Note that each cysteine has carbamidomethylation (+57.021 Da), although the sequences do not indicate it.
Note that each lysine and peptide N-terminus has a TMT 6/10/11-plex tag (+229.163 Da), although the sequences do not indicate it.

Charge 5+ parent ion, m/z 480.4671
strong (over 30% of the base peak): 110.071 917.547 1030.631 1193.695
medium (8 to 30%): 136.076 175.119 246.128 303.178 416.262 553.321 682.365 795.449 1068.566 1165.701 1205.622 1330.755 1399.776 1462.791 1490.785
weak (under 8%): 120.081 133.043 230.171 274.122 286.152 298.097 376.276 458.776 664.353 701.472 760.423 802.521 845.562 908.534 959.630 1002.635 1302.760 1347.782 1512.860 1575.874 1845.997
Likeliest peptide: KNTDLYHCLLEHLQR (0.99)
PTMs: only the fixed ones; Formula: C100[13C]8H174N28[15N]2O29S; Bonds covered: 13 of 14; Protein: Protein POF1B (POF1B, Q8WVV4); Residues: 267-281; Protein's organism: Homo sapiens; Observed mass: 2397.299 Da; Residues the ladder does not order: K1-N2
Explained peaks: 110.071 immonium H; 133.043 immonium C(cam); 136.076 immonium Y; 175.119 y1; 230.171 whole tag; 246.128 internal CL-CO; 274.122 internal CL; 286.152 y2-NH3; 298.097 internal HC; 303.178 y2; 416.262 y3; 553.321 y4; 664.353 y5-H2O; 682.365 y5; 701.472 b2; 795.449 y6; 802.521 b3; 908.534 y7; 917.547 b4; 1002.635 a5; 1030.631 b5; 1068.566 y8; 1165.701 a6; 1193.695 b6; 1205.622 y9; 1302.760 a7; 1330.755 b7; 1462.791 a8; 1490.785 b8; 1845.997 b11

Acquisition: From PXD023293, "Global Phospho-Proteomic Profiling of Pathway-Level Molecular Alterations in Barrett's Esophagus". The sample material stems from Homo sapiens. Experimental condition: material: esophageal biopsy; multiplexed: Barrett's esophagus, paired adjacent normal and non-Barrett's control biopsies. Digestion protease: trypsin. Instrument for these spectra: Q Exactive HF-X. The software merged each recognised isotope cluster into one peak at charge 1.